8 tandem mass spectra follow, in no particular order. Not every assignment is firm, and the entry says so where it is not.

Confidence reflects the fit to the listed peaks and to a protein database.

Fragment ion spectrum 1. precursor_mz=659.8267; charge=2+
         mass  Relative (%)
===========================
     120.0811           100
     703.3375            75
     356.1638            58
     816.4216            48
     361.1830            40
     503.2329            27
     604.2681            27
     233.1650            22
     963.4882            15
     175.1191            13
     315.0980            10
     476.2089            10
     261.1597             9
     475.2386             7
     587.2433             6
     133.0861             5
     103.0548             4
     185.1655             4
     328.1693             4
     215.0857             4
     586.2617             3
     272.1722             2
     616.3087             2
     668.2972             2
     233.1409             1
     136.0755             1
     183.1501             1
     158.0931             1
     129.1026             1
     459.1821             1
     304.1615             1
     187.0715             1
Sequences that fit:
  C[Pyro-carbamidomethyl]VLFIVQDGER 0.70
Neutral mass: 1317.639 Da
What each peak is: 120.0811: imm(F) | 158.0931: y1-NH3 | 175.1191: y1 | 187.0715: int. GE | 215.0857: a2 | 233.1650: int. LF-CO | 261.1597: int. LF | 304.1615: y2 | 328.1693: a3 | 356.1638: b3 | 361.1830: y3 | 459.1821: y4-NH3 | 475.2386: a4 | 476.2089: y4 | 503.2329: b4 | 586.2617: y5-H2O | 587.2433: y5-NH3 | 604.2681: y5 | 703.3375: y6 | 816.4216: y7 | 963.4882: y8

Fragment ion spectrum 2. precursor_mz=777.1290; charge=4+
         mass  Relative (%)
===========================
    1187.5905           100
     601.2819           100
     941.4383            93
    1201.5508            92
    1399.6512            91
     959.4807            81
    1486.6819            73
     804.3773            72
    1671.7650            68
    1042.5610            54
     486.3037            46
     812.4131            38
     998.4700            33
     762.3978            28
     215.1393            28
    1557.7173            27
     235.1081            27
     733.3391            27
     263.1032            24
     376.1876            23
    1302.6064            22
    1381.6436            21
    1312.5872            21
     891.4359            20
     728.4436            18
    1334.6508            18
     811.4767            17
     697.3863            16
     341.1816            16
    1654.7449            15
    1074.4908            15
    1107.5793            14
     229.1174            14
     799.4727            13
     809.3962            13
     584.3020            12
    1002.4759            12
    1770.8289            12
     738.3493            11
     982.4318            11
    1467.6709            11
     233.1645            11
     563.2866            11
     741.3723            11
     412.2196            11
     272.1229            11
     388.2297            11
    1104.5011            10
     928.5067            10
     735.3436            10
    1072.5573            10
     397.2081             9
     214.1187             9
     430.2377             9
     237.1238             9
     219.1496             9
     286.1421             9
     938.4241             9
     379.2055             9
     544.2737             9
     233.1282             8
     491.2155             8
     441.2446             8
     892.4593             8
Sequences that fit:
  APDKTALDFIDFVNASPTPYHAC[Carbamidomethyl]ANAAAR isolated at M+1 0.99
PTMs: carbamidomethylation on C23
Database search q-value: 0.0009
Neutral mass: 3104.487 Da (M+1 peak)
Stretches of unproven order: A1-K4, T5-A6, C23-N25, A26-R29
What each peak is: 214.1187: int. VN | 229.1174: int. LD | 235.1081: int. DF-CO | 263.1032: int. DF | 341.1816: int. PDK | 376.1876: int. LDF | 388.2297: y4 | 412.2196: b4 | 491.2155: int. DFID | 584.3020: b6 | 601.2819: y11++ | 697.3863: b7 | 733.3391: y7 | 804.3773: y8 | 812.4131: b8 | 941.4383: y9 | 959.4807: b9 | 1072.5573: b10 | 1104.5011: y10 | 1187.5905: b11 | 1201.5508: y11 | 1302.6064: y12 | 1334.6508: b12 | 1381.6436: y13-H2O | 1399.6512: y13 | 1486.6819: y14 | 1557.7173: y15 | 1654.7449: y16-NH3 | 1671.7650: y16 | 1770.8289: y17

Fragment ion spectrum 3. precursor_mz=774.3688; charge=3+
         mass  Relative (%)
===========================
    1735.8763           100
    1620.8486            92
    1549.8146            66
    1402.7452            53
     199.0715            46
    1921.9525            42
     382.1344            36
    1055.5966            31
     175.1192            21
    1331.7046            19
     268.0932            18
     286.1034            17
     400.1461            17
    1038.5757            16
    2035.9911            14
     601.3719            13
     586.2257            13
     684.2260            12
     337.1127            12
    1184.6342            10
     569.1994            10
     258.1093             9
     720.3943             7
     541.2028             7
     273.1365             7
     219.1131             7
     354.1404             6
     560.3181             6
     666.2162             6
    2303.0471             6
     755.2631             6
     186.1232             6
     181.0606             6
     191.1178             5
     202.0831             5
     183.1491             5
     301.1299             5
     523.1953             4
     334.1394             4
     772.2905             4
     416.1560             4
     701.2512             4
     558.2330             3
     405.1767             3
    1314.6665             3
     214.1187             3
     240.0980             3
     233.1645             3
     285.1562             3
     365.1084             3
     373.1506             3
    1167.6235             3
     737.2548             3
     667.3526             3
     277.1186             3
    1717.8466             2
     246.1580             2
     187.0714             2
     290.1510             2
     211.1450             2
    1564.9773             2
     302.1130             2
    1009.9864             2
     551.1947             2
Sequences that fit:
  TN[Ammonia-loss]SNWDAFAFEPIRESQVAR 0.75
Neutral mass: 2320.085 Da
What each peak is: 175.1192: y1 | 181.0606: b2-H2O | 183.1491: int. PI-CO | 187.0714: int. DA | 191.1178: int. AF-CO | 199.0715: b2 | 202.0831: int. SN | 211.1450: int. PI | 219.1131: int. AF | 246.1580: y2 | 258.1093: a3 | 268.0932: b3-H2O | 273.1365: int. NW-CO | 277.1186: int. FE | 286.1034: b3 | 290.1510: int. AFA | 301.1299: int. NW | 302.1130: int. WD | 334.1394: int. DAF | 373.1506: int. WDA | 382.1344: b4-H2O | 400.1461: b4 | 405.1767: int. DAFA | 416.1560: int. NWD | 558.2330: a5 | 560.3181: y5 | 569.1994: b5-NH3 | 586.2257: b5 | 684.2260: b6-NH3 | 701.2512: b6 | 755.2631: b7-NH3 | 772.2905: b7 | 1009.9864: y17-NH3++ | 1038.5757: y9-NH3 | 1055.5966: y9 | 1184.6342: y10 | 1331.7046: y11 | 1402.7452: y12 | 1549.8146: y13 | 1620.8486: y14 | 1735.8763: y15 | 1921.9525: y16 | 2035.9911: y17

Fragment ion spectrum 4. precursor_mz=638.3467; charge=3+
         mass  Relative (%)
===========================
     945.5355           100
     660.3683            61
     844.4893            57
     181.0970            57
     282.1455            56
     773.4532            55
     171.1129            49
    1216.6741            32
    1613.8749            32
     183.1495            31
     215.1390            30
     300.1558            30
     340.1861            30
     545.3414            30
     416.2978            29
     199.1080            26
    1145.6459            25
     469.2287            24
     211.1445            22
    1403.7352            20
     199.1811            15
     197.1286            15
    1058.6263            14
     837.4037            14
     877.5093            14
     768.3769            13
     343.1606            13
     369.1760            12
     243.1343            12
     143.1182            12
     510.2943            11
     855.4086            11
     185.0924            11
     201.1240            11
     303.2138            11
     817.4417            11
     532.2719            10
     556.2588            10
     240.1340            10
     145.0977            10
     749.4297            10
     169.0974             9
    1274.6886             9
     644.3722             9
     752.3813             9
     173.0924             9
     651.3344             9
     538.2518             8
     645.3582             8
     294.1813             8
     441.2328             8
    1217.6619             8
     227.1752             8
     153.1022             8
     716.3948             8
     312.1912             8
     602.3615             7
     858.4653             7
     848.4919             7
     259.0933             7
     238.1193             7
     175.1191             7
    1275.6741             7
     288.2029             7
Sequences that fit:
  PTTPLEESITALDEIRK 0.99
PTMs: none
Mass error: +1.5 ppm
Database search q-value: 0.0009
Neutral mass: 1912.018 Da
Stretches of unproven order: P1-T2, P4-L5, R16-K17
What each peak is: 145.0977: int. TA-CO | 171.1129: a2 | 173.0924: int. TA | 181.0970: b2-H2O | 183.1495: int. PL-CO | 197.1286: int. IT-H2O | 199.1080: b2 | 201.1240: int. SI | 211.1445: int. PL | 215.1390: int. IT | 243.1343: int. LE | 259.0933: int. EE | 282.1455: b3-H2O | 294.1813: int. TPL-H2O | 300.1558: b3 | 303.2138: y2 | 312.1912: int. TPL | 340.1861: int. PLE | 416.2978: y3 | 441.2328: int. TPLE | 469.2287: int. PLEE | 510.2943: b5 | 545.3414: y4 | 556.2588: int. PLEES | 660.3683: y5 | 768.3769: b7 | 773.4532: y6 | 837.4037: b8-H2O | 844.4893: y7 | 855.4086: b8 | 945.5355: y8 | 1058.6263: y9 | 1145.6459: y10 | 1274.6886: y11 | 1403.7352: y12 | 1613.8749: y14

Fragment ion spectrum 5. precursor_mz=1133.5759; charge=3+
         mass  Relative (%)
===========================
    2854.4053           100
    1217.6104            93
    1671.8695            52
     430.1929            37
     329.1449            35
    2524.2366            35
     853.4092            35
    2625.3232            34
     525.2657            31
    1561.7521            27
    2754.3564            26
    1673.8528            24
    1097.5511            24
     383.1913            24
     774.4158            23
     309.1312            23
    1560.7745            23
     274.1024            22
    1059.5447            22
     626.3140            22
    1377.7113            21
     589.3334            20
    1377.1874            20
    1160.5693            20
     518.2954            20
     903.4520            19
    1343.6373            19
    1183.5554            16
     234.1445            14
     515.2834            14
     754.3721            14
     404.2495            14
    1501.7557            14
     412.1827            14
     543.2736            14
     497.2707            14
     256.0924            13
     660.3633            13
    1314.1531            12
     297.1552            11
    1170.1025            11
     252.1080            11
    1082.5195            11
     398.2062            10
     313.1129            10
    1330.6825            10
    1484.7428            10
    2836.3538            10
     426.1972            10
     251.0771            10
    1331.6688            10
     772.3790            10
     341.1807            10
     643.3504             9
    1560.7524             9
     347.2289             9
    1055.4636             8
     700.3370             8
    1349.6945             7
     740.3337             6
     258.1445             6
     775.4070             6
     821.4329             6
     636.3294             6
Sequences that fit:
  GVGDTITGATGEAGRPIGDGLGNIGTGVENAANSLGK isolated at M+2 0.99
PTMs: none
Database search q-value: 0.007
Taxon: Verticillium dahliae
Neutral mass: 3397.706 Da (M+2 peak)
Stretches of unproven order: G1-D4, G8-A9, G11-R15, P16-D19, G20-L21, G22-N23, G27-V28, S34-K37
What each peak is: 256.0924: int. GDT-H2O | 258.1445: int. TGV | 274.1024: int. GDT | 329.1449: b4 | 383.1913: int. PIGD | 404.2495: y4 | 412.1827: b5-H2O | 430.1929: b5 | 515.2834: a6 | 518.2954: y5 | 525.2657: b6-H2O | 543.2736: b6 | 589.3334: y6 | 626.3140: b7-H2O | 643.3504: y7-NH3 | 660.3633: y7 | 754.3721: b9-H2O | 772.3790: b9 | 774.4158: y8 | 903.4520: y9 | 1059.5447: y11 | 1160.5693: y12 | 1217.6104: y13 | 1330.6825: y14 | 1343.6373: b15 | 1377.1874: y30++ | 1484.7428: y16-NH3 | 1501.7557: y16 | 1671.8695: y18 | 2524.2366: y27 | 2625.3232: y28 | 2854.4053: y31

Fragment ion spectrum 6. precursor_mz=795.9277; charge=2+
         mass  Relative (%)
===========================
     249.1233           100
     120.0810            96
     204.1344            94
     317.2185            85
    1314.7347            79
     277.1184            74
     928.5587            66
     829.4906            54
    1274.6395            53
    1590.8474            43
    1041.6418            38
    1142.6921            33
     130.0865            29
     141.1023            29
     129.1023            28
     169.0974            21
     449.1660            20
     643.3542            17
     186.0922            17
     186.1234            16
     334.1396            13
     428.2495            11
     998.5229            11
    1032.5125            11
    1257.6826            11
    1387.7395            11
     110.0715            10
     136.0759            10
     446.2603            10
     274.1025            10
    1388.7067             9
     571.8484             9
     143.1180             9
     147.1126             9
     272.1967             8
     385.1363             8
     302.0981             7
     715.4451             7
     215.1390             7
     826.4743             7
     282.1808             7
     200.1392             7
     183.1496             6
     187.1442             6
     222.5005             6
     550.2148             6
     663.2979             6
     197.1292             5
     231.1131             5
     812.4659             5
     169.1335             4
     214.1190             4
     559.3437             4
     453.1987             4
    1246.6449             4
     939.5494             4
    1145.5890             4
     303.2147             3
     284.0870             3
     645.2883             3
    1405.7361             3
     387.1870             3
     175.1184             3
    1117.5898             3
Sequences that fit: none found
Neutral mass: 1589.841 Da

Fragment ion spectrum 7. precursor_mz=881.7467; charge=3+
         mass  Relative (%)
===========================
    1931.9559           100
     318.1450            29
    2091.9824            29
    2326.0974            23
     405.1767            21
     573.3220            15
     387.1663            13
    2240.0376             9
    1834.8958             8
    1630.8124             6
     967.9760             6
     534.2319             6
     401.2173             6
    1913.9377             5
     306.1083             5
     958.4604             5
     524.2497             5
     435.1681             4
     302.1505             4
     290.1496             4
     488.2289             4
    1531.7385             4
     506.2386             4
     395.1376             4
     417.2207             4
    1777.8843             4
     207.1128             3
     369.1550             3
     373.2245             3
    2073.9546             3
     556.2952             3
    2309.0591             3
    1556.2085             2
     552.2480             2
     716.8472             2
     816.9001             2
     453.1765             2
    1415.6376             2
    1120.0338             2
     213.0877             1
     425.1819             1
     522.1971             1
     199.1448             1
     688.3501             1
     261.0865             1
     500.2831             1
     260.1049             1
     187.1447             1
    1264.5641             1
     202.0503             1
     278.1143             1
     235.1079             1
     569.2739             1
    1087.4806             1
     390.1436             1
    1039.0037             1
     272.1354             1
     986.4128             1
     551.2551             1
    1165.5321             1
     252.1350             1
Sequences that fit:
  VW[Dioxidation]SFC[Carbamidomethyl]PGFVVTNLTGEEDRQNR 0.90
PTMs: dioxidation on W2 and carbamidomethylation on C5
Mass error: -0.0 ppm
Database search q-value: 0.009
Taxon: Verticillium dahliae
Neutral mass: 2642.218 Da
Stretches of unproven order: V1-W2, T11-E17, Q20-R22
What each peak is: 199.1448: int. VV | 207.1128: int. SF-CO | 235.1079: int. SF | 272.1354: y2-NH3 | 278.1143: int. W[Dioxidation]S-CO | 290.1496: a2 | 302.1505: int. PGF | 306.1083: int. W[Dioxidation]S | 318.1450: b2 | 387.1663: b3-H2O | 395.1376: int. SFC[Carbamidomethyl] | 401.2173: int. PGFV | 405.1767: b3 | 417.2207: y3 | 435.1681: int. W[Dioxidation]SF-H2O | 453.1765: int. W[Dioxidation]SF | 500.2831: int. PGFVV | 524.2497: a4 | 534.2319: b4-H2O | 552.2480: b4 | 556.2952: y4-NH3 | 573.3220: y4 | 688.3501: y5 | 716.8472: y12++ | 1087.4806: y9-NH3 | 1120.0338: y19++ | 1415.6376: y12-NH3 | 1531.7385: y13 | 1630.8124: y14 | 1777.8843: y15 | 1834.8958: y16 | 1913.9377: y17-H2O | 1931.9559: y17 | 2091.9824: y18 | 2309.0591: y20-NH3 | 2326.0974: y20

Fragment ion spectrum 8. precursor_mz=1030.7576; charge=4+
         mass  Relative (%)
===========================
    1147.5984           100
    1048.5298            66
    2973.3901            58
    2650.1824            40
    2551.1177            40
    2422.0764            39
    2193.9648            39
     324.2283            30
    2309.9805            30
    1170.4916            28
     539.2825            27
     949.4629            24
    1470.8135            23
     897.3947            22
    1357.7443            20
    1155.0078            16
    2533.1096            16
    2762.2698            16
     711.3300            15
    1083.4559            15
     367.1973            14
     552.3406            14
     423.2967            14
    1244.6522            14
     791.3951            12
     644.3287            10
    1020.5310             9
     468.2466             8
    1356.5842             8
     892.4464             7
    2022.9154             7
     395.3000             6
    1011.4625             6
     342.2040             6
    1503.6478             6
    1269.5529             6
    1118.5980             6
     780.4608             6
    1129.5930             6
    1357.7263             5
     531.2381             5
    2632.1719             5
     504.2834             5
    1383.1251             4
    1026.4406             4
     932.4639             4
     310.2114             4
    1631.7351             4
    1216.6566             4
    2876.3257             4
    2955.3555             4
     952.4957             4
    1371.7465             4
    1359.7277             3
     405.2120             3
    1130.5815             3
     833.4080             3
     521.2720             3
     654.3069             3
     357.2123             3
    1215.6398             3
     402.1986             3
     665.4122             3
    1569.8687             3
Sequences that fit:
  SKGEELFTGVVPILVELDGDVN[Ammonia-loss]GHKFSVSGEGEGDATYGK 0.70
Neutral mass: 4119.001 Da
What each peak is: 310.2114: int. VPI | 324.2283: int. PIL | 342.2040: int. LVE | 357.2123: int. TGVV | 367.1973: y3 | 402.1986: b4 | 405.2120: int. FTGV | 423.2967: int. VPIL | 468.2466: y4 | 521.2720: y5-H2O | 531.2381: b5 | 539.2825: y5 | 552.3406: int. PILVE | 644.3287: b6 | 654.3069: y6 | 711.3300: y7 | 791.3951: b7 | 892.4464: b8 | 897.3947: y9 | 949.4629: b9 | 1011.4625: y20++ | 1020.5310: a10 | 1026.4406: y10 | 1048.5298: b10 | 1083.4559: y11 | 1129.5930: b11-H2O | 1130.5815: b11-NH3 | 1147.5984: b11 | 1155.0078: y23++ | 1170.4916: y12 | 1216.6566: a12 | 1244.6522: b12 | 1269.5529: y13 | 1356.5842: y14 | 1357.7443: b13 | 1470.8135: b14 | 1503.6478: y15 | 1569.8687: b15 | 1631.7351: y16 | 2193.9648: y22 | 2422.0764: y24 | 2533.1096: y25-H2O | 2551.1177: y25 | 2632.1719: y26-H2O | 2650.1824: y26 | 2876.3257: y28 | 2955.3555: y29-H2O | 2973.3901: y29

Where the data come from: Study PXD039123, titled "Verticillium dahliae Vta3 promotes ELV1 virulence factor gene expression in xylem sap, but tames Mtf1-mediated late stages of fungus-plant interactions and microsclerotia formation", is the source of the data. Biological source: Verticillium dahliae JR2. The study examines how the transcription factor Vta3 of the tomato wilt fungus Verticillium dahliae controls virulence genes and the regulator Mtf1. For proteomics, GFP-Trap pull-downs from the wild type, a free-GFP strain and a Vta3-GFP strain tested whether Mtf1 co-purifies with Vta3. Proteolytic enzyme: trypsin. Spectrometer: Q Exactive HF. Multiply charged fragments may be listed at their singly charged m/z, since the data were charge-deconvoluted.